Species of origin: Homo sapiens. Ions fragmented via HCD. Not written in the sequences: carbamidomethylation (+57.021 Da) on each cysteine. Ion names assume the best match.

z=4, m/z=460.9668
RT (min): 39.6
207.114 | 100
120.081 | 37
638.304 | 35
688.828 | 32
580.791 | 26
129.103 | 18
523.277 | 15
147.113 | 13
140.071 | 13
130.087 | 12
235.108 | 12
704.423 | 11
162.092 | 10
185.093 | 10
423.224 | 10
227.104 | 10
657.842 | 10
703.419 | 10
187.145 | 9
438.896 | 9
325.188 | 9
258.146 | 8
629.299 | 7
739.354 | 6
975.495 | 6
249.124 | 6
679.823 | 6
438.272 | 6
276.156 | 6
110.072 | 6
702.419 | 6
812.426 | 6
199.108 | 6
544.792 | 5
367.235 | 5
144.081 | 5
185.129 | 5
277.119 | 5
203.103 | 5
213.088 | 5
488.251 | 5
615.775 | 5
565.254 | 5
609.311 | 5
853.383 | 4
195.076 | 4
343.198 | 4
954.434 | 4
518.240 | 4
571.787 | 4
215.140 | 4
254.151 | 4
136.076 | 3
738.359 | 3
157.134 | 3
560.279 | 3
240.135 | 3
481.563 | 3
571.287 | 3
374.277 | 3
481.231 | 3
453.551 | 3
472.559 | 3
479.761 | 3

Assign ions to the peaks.
147.113 y1 +K
276.156 y2 +E
423.224 y3 +F
479.761 y7^2+
523.277 y8^2+ +S
580.791 y9^2+ +D
638.304 y10^2+ +D
688.828 y11^2+ +T
739.354 y12^2+ +T
235.108 b2 +SF
129.103 y1-H2O
130.087 y1-NH3
258.146 y2-H2O
571.787 y9-H2O^2+
629.299 y10-H2O^2+
679.823 y11-H2O^2+
207.114 a2
185.093 int. TT-H2O
203.103 int. TT
249.124 int. FE-CO
277.119 int. FE
110.072 immonium H
120.081 immonium F

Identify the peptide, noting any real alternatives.
SFETTDDSLREHFEK - 0.99

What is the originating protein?
Heterogeneous nuclear ribonucleoprotein A3 (HNRNPA3, P51991), residues 43 to 57.

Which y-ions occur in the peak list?
y1, y2, y3, y7, y8, y9, y10, y11 and y12.